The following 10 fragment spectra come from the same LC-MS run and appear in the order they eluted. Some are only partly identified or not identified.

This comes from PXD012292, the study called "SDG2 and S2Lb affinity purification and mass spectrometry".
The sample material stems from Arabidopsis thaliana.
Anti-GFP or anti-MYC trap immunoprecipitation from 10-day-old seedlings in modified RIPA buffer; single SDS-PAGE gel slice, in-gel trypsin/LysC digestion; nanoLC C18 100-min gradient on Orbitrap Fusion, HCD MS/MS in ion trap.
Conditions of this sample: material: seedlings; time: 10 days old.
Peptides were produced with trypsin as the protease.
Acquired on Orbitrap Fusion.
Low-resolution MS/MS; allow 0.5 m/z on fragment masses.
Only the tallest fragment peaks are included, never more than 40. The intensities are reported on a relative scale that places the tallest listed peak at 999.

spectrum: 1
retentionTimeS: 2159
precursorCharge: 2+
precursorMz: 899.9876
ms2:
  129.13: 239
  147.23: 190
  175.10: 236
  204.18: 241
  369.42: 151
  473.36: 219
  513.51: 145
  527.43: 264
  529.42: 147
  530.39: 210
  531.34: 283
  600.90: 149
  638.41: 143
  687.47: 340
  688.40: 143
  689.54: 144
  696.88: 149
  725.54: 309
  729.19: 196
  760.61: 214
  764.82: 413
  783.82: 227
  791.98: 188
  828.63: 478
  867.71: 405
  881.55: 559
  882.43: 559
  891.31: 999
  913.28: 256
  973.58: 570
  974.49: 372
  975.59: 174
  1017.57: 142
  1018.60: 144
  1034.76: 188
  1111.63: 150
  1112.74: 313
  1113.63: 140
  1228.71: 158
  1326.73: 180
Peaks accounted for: 147.23 -> y(1), 204.18 -> y(2), 687.47 -> y(7), 1326.73 -> y(14), 473.36 -> b(5), 1112.74 -> b(12), 129.13 -> y(1)-H2O, 369.42 -> b(4)-NH3, 891.31 -> precursor-H2O++, 688.40 -> y(7) isotope
Possible peptides:
* KGVTSPVGSVSLPNASNGK | 60%

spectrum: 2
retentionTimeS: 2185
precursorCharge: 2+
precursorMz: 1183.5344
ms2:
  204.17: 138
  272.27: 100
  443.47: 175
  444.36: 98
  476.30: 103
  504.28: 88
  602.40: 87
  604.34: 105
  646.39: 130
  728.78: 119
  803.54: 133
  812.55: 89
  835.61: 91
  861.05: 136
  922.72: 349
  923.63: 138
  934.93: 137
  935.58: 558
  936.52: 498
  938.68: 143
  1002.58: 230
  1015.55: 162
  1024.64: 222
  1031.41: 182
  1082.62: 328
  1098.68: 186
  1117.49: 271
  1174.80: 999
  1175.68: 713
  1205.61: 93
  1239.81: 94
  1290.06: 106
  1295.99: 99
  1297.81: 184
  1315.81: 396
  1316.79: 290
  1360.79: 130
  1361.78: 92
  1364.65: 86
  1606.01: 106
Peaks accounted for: 476.30 -> y(4), 604.34 -> y(6), 1002.58 -> y(9), 1117.49 -> y(10), 1606.01 -> y(15), 803.54 -> y(15)++, 861.05 -> y(16)++, 1082.62 -> y(21)++, 646.39 -> b(7), 1364.65 -> b(14), 272.27 -> b(3)-H2O, 1015.55 -> b(11)-H2O, 1174.80 -> precursor-H2O++
Possible peptides:
* TTSGLADDASNSEDRLEGAAEEK | 90%

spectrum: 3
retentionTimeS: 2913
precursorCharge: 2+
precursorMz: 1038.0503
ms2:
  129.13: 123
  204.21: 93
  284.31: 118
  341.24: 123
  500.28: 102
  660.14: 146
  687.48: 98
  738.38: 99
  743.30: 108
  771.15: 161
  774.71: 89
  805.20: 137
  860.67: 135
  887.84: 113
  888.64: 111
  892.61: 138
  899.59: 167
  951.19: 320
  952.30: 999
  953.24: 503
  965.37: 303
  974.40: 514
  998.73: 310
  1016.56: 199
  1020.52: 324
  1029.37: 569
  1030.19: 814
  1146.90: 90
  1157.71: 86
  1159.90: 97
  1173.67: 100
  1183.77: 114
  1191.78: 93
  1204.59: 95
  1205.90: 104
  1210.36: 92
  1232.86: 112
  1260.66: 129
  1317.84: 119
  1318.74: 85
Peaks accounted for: 284.31 -> y(2), 341.24 -> y(3), 687.48 -> y(6), 1157.71 -> y(10), 952.30 -> y(18)++, 500.28 -> b(6), 805.20 -> b(9), 965.37 -> b(19)++, 129.13 -> y(1)-H2O, 1029.37 -> precursor-H2O++
Possible peptides:
* GDGGGRPHALPIFLFAQGHK | 90%

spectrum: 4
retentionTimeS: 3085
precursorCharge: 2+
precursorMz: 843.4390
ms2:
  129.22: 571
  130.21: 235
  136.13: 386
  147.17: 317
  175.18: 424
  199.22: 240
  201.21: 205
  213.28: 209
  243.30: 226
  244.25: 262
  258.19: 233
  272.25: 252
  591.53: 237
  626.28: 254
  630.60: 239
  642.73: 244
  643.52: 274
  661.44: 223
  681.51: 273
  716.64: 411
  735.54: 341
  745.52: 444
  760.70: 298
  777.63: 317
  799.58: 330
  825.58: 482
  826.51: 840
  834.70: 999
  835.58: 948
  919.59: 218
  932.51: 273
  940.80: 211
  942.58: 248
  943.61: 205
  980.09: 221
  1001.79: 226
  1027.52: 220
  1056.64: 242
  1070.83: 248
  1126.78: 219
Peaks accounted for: 175.18 -> y(1), 716.64 -> y(6), 942.58 -> y(8), 1056.64 -> y(9), 630.60 -> b(6), 643.52 -> b(12)++, 834.70 -> precursor-H2O++
Possible peptides:
* KLGDTDNPEVSELLR | 90%

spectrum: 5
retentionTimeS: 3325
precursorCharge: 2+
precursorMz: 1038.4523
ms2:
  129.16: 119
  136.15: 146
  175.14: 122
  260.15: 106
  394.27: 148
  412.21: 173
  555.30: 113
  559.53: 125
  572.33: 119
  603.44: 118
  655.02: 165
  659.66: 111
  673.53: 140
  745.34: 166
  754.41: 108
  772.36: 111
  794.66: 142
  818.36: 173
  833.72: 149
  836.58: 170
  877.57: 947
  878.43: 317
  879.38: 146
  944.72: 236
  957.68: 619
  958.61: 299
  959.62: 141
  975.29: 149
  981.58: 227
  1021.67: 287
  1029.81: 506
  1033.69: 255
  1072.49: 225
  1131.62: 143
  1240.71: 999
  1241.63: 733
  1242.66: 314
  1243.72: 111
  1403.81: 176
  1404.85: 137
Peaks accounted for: 260.15 -> y(2), 745.34 -> y(6), 957.68 -> y(8), 1072.49 -> y(9), 1240.71 -> y(11), 1403.81 -> y(12), 412.21 -> b(3), 572.33 -> b(4), 673.53 -> b(5), 836.58 -> b(6), 129.16 -> y(1)-H2O, 394.27 -> b(3)-H2O, 818.36 -> b(6)-H2O, 1029.81 -> precursor-H2O++, 958.61 -> y(8) isotope, 1241.63 -> y(11) isotope, 1404.85 -> y(12) isotope
Possible peptides:
* YTM[Oxidation]C[Carbamidomethyl]TYPADPDQEIDLK | 99%

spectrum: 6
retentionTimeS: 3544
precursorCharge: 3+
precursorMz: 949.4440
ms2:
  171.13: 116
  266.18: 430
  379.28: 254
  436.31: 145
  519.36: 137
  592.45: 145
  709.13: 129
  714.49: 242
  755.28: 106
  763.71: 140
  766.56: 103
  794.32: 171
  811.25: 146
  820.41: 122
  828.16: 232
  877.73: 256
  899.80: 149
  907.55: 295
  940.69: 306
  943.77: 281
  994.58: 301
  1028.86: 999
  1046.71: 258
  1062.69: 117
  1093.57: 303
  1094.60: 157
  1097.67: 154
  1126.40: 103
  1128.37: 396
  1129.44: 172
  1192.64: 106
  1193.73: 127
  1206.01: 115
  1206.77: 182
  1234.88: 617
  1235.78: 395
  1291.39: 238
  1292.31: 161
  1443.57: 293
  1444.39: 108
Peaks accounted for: 519.36 -> y(4), 820.41 -> y(7), 907.55 -> y(8), 994.58 -> y(9), 1093.57 -> y(10), 1192.64 -> y(11), 709.13 -> y(13)++, 766.56 -> y(14)++, 1046.71 -> y(20)++, 1128.37 -> y(21)++, 1206.01 -> y(23)++, 1234.88 -> y(24)++, 1291.39 -> y(25)++, 266.18 -> b(3), 379.28 -> b(4), 436.31 -> b(5), 592.45 -> b(7), 755.28 -> b(8), 828.16 -> b(17)++, 877.73 -> b(18)++, 794.32 -> b(9)-H2O, 943.77 -> precursor-H2O+++, 1094.60 -> y(10) isotope
Possible peptides:
* GAHLGGVYGLGFADDSHVVSSGEDAC[Carbamidomethyl]IR | 99%

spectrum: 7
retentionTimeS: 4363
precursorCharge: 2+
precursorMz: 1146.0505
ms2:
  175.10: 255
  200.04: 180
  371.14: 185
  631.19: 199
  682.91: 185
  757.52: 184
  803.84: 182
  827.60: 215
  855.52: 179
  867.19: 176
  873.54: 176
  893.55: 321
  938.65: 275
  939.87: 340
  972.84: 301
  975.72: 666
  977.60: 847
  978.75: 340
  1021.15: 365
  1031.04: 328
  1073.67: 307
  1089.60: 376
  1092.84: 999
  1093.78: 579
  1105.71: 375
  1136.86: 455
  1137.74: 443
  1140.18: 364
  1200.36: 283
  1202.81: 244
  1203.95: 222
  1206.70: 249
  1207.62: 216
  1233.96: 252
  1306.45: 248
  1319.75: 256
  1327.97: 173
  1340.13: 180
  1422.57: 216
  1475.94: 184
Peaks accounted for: 977.60 -> y(8), 1105.71 -> y(9), 1206.70 -> y(10), 1319.75 -> y(11), 1475.94 -> y(13), 939.87 -> y(17)++, 1021.15 -> y(18)++, 873.54 -> b(8), 855.52 -> b(8)-H2O, 1136.86 -> precursor-H2O++, 978.75 -> y(8) isotope, 1207.62 -> y(10) isotope
Possible peptides:
* SYYGVDMGVLTKPFAEEQEK | 90%

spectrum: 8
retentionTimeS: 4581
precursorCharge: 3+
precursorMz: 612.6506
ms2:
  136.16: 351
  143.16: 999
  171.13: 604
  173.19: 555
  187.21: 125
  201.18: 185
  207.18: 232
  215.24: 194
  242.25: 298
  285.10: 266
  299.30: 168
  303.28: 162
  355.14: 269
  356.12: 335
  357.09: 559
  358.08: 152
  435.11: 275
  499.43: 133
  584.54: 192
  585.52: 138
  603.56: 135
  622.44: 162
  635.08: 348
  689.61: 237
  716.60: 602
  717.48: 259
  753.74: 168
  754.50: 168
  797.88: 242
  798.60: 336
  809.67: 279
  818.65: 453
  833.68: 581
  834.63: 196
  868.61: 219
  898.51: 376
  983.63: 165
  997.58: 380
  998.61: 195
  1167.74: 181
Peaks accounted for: 303.28 -> y(2), 622.44 -> y(5), 898.51 -> y(7), 997.58 -> y(8), 499.43 -> y(8)++, 1167.74 -> y(10), 584.54 -> y(10)++, 635.08 -> y(11)++, 716.60 -> y(12)++, 797.88 -> y(13)++, 833.68 -> y(14)++, 171.13 -> b(2), 242.25 -> b(3), 143.16 -> a(2), 136.16 -> Imm-Y, 998.61 -> y(8) isotope
Possible peptides:
* GLAYYTGIVFEGFDRK | 99%

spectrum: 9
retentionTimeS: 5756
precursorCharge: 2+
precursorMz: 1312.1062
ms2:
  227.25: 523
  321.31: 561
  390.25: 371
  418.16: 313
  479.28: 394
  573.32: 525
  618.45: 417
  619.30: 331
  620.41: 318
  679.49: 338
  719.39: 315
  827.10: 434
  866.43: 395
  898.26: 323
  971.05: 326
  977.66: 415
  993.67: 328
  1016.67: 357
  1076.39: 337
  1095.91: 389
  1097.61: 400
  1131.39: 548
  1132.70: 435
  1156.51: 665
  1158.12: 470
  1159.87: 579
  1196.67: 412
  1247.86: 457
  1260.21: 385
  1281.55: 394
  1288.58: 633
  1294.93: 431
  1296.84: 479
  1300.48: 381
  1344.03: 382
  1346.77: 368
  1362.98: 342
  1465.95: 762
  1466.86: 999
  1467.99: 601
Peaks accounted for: 321.31 -> y(3), 1156.51 -> y(10), 1465.95 -> y(13), 993.67 -> y(17)++, 866.43 -> b(7)
Possible peptides:
* FEFDVNNYEPLVQTC[Carbamidomethyl]MTTLSSK | 60%

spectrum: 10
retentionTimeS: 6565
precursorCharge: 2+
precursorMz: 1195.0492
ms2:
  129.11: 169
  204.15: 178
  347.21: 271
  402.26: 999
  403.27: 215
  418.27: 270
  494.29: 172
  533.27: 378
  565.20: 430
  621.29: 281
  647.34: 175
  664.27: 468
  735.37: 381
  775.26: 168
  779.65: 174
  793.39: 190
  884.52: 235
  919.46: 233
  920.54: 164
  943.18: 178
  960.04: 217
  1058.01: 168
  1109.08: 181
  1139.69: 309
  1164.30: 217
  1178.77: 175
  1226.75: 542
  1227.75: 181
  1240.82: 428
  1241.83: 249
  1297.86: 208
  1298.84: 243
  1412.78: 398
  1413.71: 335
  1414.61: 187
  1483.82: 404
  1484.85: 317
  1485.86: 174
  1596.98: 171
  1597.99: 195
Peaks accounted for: 402.26 -> y(4), 533.27 -> y(5), 735.37 -> y(7), 919.46 -> y(9), 1139.69 -> y(11), 1226.75 -> y(12), 1297.86 -> y(13), 1412.78 -> y(14), 1483.82 -> y(15), 1596.98 -> y(16), 347.21 -> b(3), 418.27 -> b(4), 565.20 -> b(5), 793.39 -> b(7), 129.11 -> y(1)-H2O, 775.26 -> b(7)-H2O, 204.15 -> a(2), 647.34 -> y(6)-NH3 or b(6)-NH3, 664.27 -> b(6) or y(6), 403.27 -> y(4) isotope, 920.54 -> y(9) isotope, 1227.75 -> y(12) isotope, 1413.71 -> y(14) isotope, 1484.85 -> y(15) isotope, 1597.99 -> y(16) isotope
Possible peptides:
* AC[Carbamidomethyl]DAFVELADASGYALAMMPSAK | 99%